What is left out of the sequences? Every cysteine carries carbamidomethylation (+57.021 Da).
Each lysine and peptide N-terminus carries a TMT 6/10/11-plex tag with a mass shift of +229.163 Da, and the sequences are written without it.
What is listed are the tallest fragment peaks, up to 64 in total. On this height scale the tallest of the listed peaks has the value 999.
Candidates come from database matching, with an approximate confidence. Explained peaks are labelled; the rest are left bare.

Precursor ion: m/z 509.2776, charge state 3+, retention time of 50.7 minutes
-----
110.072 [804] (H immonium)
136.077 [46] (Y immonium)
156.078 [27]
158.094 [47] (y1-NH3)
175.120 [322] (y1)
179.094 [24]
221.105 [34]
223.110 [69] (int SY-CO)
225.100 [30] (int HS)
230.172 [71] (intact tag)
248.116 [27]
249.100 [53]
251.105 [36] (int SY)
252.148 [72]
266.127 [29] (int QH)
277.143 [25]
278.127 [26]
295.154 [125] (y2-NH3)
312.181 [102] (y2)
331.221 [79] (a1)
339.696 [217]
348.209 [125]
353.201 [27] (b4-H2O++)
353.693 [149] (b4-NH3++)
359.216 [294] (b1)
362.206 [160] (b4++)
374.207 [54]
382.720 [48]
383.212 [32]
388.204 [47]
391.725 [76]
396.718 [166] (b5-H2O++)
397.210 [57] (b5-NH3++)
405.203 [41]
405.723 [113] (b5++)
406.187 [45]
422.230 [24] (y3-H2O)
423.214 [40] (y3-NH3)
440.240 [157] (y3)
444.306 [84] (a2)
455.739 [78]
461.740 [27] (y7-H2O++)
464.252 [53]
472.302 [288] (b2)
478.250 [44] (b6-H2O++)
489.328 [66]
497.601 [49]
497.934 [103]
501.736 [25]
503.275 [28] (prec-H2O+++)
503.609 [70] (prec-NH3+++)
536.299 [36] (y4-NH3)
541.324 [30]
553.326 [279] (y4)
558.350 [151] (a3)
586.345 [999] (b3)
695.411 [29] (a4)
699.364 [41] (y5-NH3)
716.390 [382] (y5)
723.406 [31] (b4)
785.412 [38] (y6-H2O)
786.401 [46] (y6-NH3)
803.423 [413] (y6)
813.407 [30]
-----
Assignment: EINHSYLQHR, 0.99
Mods: only the fixed ones
Formula: C64[13C]4H105N20[15N]O19
Calculated monoisotopic mass: 1524.8000 Da
Backbone bonds with an ion: 9 of 9
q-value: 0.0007
Source protein: DNA topoisomerase (ATP-hydrolyzing) (Dhaf_2677, B8FW91)
Position in protein: 349-358
Residues the ladder does not order: none

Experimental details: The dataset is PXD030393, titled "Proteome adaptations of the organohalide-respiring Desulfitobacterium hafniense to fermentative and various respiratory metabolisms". The sample analysed here came from Desulfitobacterium hafniense DCB-2. Recorded for this sample: strain: DCB-2; material: cells; extract: OFF-Gel peptide fraction; fraction: 10. Proteolytic enzyme: trypsin. Run on Orbitrap Fusion Lumos, fragmented with HCD.